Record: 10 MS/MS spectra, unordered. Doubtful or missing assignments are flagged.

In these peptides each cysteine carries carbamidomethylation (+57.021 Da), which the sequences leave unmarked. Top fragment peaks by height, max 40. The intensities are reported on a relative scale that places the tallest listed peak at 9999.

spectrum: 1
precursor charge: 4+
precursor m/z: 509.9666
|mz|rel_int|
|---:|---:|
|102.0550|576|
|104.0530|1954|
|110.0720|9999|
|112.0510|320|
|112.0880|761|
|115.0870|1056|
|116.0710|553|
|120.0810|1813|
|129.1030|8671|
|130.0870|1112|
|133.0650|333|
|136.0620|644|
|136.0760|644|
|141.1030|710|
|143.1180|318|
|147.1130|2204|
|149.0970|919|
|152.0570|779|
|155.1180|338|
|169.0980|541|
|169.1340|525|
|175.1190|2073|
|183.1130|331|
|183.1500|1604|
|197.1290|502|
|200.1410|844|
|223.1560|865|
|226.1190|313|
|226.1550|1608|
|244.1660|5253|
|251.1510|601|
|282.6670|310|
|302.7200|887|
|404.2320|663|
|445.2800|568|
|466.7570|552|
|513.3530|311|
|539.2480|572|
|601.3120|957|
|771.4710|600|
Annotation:
* 147.1130 = y1
* 244.1660 = y2
* 200.1410 = b2
* 129.1030 = y1-H2O
* 130.0870 = y1-NH3
* 226.1550 = y2-H2O
* 183.1130 = b2-NH3
* 104.0530 = Imm-M
* 110.0720 = Imm-H
Ranking: {"KASVSHSS(+79.97)MGGHGGGMGGMPK": "20%", "KASVSHS(+79.97)SMGGHGGGMGGMPK": "15%", "KAS(+79.97)VSHSSMGGHGGGMGGMPK": "15%", "KASVS(+79.97)HSSMGGHGGGMGGMPK": "10%"}

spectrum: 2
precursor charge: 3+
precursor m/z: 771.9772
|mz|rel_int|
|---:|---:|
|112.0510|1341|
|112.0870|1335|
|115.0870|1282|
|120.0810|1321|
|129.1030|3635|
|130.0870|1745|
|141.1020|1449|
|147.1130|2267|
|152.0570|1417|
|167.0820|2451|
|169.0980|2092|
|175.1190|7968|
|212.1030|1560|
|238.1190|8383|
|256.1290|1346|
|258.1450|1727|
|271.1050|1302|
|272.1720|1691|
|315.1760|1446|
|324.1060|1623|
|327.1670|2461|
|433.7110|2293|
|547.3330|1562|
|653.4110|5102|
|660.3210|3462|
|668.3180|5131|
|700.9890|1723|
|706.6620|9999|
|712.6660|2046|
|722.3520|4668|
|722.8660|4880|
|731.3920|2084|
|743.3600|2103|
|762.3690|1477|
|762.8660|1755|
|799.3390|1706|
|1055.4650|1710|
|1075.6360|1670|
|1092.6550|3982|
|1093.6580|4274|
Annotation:
* 175.1190 = y1
* 433.7110 = y7(2+)
* 660.3210 = y12(2+)
* 743.3600 = y14-H3PO4(2+)
* 112.0870 = Imm-R-NH3
* 120.0810 = Imm-F
Ranking: {"DYS(+79.97)REPS(+79.97)PALGDRDASFDR": "45%", "DY(+79.97)SREPS(+79.97)PALGDRDASFDR": "10%"}

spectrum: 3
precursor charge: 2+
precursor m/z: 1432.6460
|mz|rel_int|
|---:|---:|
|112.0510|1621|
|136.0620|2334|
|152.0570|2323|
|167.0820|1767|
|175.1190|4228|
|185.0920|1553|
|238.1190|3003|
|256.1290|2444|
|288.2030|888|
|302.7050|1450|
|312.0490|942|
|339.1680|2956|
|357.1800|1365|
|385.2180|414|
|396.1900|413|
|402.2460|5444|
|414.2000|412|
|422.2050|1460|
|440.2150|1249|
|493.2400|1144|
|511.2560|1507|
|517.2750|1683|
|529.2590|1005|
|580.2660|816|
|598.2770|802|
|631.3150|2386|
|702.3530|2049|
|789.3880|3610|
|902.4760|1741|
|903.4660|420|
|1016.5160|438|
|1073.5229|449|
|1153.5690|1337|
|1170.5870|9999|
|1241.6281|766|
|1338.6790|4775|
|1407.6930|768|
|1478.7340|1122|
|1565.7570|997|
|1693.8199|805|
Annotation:
* 175.1190 = y1
* 288.2030 = y2
* 402.2460 = y3
* 517.2750 = y4
* 631.3150 = y5
* 702.3530 = y6
* 789.3880 = y7
* 902.4760 = y8
* 1016.5160 = y9
* 1073.5229 = y10
* 1170.5870 = y11
* 1241.6281 = y12
* 1338.6790 = y13
* 185.0920 = b2
* 256.1290 = b3
* 357.1800 = b4
* 529.2590 = b6
* 385.2180 = y3-NH3
* 1153.5690 = y11-NH3
* 1407.6930 = y14-H3PO4
* 1478.7340 = y15-H3PO4
* 1565.7570 = y16-H3PO4
* 1693.8199 = y18-H3PO4
* 167.0820 = b2-H2O
* 238.1190 = b3-H2O
* 339.1680 = b4-H2O
* 440.2150 = b5-H2O
* 511.2560 = b6-H2O
* 598.2770 = b7-H2O
Ranking: {"PSATTASTNGANGASAS(+79.97)PAPGNLSANDNIR": "95%"}
Elemental formula: C111H183N38O49P

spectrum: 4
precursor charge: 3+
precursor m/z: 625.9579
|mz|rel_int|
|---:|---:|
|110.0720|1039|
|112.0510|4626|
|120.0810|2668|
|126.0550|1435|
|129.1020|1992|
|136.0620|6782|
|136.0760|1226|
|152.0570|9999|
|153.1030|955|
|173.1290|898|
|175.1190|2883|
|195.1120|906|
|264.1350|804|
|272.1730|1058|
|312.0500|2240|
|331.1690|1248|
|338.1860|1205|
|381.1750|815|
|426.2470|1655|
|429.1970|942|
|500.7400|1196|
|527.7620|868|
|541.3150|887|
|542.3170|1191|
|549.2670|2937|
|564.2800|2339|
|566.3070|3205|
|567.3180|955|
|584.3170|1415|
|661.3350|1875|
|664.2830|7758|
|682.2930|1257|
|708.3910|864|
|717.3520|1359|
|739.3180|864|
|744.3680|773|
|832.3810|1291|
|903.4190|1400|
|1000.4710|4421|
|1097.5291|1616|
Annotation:
* 175.1190 = y1
* 717.3520 = y6
* 832.3810 = y7
* 903.4190 = y8
* 1000.4710 = y9
* 500.7400 = y9(2+)
* 1097.5291 = y10
* 549.2670 = y10(2+)
* 682.2930 = b6
* 426.2470 = b4-H3PO4
* 584.3170 = b6-H3PO4
* 664.2830 = b6-H2O
* 381.1750 = b7-H2O(2+)
Ranking: {"RSS(+79.97)LASPPPADENVAER": "50%", "RS(+79.97)SLASPPPADENVAER": "40%", "RSSLAS(+79.97)PPPADENVAER": "5%"}

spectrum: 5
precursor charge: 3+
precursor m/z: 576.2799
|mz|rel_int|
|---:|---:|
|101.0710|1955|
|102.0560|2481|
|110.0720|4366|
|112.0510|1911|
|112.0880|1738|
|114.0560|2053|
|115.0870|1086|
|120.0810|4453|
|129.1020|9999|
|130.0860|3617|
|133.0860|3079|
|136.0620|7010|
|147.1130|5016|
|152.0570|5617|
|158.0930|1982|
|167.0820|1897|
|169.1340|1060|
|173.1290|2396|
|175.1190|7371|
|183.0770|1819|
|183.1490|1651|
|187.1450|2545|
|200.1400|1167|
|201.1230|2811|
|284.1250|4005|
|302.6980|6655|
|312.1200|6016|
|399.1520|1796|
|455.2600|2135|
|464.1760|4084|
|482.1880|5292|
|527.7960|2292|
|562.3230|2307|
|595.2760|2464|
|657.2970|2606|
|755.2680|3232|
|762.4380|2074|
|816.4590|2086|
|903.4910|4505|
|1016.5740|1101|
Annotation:
* 147.1130 = y1
* 816.4590 = y7
* 903.4910 = y8
* 1016.5740 = y9
* 114.0560 = b1
* 129.1020 = y1-H2O
* 130.0860 = y1-NH3
* 183.0770 = b2-H3PO4
* 312.1200 = b3-H3PO4
* 399.1520 = b4-H3PO4
* 102.0560 = Imm-E
Ranking: {"(+42.01)-AS(+79.97)ESTILSNAENLKK": "85%", "(+42.01)-ASES(+79.97)TILSNAENLKK": "10%"}
Elemental formula: C69H120N19O30P

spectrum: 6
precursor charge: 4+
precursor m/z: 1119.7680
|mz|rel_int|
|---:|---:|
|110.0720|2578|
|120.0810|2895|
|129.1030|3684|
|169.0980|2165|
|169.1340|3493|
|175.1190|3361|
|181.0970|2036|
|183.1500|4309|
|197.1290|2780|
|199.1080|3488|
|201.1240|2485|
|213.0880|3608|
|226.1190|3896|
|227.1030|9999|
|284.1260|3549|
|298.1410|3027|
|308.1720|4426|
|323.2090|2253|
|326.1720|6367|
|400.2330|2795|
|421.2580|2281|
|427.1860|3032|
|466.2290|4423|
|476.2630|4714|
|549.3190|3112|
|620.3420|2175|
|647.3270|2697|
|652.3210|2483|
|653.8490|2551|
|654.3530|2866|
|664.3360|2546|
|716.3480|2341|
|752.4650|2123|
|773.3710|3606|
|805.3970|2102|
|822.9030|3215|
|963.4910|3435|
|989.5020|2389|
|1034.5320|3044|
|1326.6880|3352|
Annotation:
* 1326.6880 = y11
* 308.1720 = b3
* 421.2580 = b4
* 549.3190 = b5
* 963.4910 = b9
* 1034.5320 = b10
* 129.1030 = y1-H2O
* 652.3210 = b13-H3PO4(2+)
* 716.3480 = b14-H3PO4(2+)
* 773.3710 = b15-H3PO4(2+)
* 822.9030 = b16-H3PO4(2+)
* 284.1260 = int. PDA
* 326.1720 = int. LPD
* 110.0720 = Imm-H
* 120.0810 = Imm-F
Ranking: {"LGHLQLDADAAS(+79.97)EQNVLPDASLEDTTPST(+79.97)PQFSHLDQLNK": "40%", "LGHLQLDADAAS(+79.97)EQNVLPDASLEDTT(+79.97)PSTPQFSHLDQLNK": "25%", "LGHLQLDADAAS(+79.97)EQNVLPDASLEDTTPS(+79.97)TPQFSHLDQLNK": "10%", "LGHLQLDADAAS(+79.97)EQNVLPDASLEDT(+79.97)TPSTPQFSHLDQLNK": "5%"}

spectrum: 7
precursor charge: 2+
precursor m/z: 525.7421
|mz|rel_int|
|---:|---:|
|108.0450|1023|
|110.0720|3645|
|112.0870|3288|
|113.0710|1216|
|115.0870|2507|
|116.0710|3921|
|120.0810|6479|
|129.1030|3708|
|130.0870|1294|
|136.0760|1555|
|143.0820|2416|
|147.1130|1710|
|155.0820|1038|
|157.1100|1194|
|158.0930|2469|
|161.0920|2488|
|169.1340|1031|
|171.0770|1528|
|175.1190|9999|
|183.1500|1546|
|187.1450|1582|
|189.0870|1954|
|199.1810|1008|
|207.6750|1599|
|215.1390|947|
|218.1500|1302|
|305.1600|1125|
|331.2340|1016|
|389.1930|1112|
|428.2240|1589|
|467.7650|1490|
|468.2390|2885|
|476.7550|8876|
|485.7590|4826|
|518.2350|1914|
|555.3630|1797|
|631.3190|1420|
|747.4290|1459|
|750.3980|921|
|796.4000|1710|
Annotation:
* 175.1190 = y1
* 157.1100 = y1-H2O
* 158.0930 = y1-NH3
* 305.1600 = y2-NH3
* 796.4000 = y6-H3PO4
* 389.1930 = b3-H3PO4
* 518.2350 = b4-H3PO4
* 631.3190 = b5-H3PO4
* 476.7550 = precursor-H3PO4(2+)
* 112.0870 = Imm-R-NH3
* 120.0810 = Imm-F
* 136.0760 = Imm-Y
Ranking: {"RYS(+79.97)EIFR": "95%"}
Elemental formula: C44H68N13O15P

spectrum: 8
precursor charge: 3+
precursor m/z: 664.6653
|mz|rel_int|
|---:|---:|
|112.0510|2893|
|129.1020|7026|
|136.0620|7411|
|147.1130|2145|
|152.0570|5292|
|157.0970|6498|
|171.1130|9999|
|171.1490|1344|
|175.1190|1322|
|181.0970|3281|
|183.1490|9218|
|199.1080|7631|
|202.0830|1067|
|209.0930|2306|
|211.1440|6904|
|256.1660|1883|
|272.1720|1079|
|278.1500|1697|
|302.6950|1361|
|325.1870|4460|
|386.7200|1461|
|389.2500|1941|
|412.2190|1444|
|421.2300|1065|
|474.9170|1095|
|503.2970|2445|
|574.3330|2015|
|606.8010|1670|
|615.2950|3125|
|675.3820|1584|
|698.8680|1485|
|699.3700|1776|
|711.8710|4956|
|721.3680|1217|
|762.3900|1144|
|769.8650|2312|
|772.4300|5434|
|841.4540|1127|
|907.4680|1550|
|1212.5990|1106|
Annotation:
* 147.1130 = y1
* 389.2500 = y4
* 503.2970 = y5
* 574.3330 = y6
* 675.3820 = y7
* 772.4300 = y8
* 386.7200 = y8(2+)
* 769.8650 = y15(2+)
* 157.0970 = b2
* 256.1660 = b3
* 841.4540 = y9-H3PO4
* 421.2300 = y9-H3PO4(2+)
* 129.1020 = a2
* 325.1870 = int. PIN
* 412.2190 = int. PINS
Ranking: {"VGVPTPINSSTS(+79.97)PTANGGKK": "95%"}
Elemental formula: C81H139N24O32P

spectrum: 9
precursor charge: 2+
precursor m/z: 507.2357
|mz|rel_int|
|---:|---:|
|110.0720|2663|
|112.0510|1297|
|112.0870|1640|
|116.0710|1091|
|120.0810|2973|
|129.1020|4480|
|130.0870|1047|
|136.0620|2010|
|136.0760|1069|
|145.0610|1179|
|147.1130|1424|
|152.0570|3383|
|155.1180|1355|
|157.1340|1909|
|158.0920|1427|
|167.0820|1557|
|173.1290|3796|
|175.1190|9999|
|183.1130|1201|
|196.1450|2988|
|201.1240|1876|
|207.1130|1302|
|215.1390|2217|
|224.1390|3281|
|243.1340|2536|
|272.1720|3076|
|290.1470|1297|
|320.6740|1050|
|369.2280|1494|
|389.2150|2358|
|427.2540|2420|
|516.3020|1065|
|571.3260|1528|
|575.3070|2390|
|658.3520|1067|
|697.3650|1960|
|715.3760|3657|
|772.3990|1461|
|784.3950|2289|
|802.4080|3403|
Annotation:
* 175.1190 = y1
* 290.1470 = y2
* 389.2150 = y3
* 201.1240 = b2
* 158.0920 = y1-NH3
* 571.3260 = y5-H3PO4
* 658.3520 = y6-H3PO4
* 715.3760 = y7-H3PO4
* 802.4080 = y8-H3PO4
* 183.1130 = b2-H2O
* 173.1290 = a2
* 112.0870 = Imm-R-NH3
Ranking: {"LSGSS(+79.97)LVDR": "85%", "LSGS(+79.97)SLVDR": "15%"}
Elemental formula: C38H69N12O18P

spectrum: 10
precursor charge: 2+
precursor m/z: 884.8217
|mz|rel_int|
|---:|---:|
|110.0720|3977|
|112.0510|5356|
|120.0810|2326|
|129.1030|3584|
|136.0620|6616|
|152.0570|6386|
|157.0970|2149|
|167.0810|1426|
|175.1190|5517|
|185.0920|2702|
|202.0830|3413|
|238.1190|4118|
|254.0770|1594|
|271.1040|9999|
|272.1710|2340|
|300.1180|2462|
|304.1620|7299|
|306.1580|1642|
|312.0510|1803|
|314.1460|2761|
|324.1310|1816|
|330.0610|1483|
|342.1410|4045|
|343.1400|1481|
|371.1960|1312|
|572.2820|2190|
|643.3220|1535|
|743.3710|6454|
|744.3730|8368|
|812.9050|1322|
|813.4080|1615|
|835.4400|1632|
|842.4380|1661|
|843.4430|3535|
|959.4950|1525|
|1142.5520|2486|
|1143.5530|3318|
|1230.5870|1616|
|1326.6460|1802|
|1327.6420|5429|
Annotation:
* 175.1190 = y1
* 643.3220 = y5
* 306.1580 = b3-H2O
* 110.0720 = Imm-H
* 120.0810 = Imm-F
Ranking: {"VSHHS(+79.97)T(+79.97)SDDSFAYR": "25%", "VS(+79.97)HHS(+79.97)TSDDSFAYR": "10%", "VSHHS(+79.97)TS(+79.97)DDSFAYR": "10%"}

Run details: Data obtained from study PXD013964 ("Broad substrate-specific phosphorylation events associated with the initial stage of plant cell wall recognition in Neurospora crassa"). The sample was prepared from Neurospora crassa. Enzymatic digestion was performed using trypsin. Acquisition was done on Q Exactive.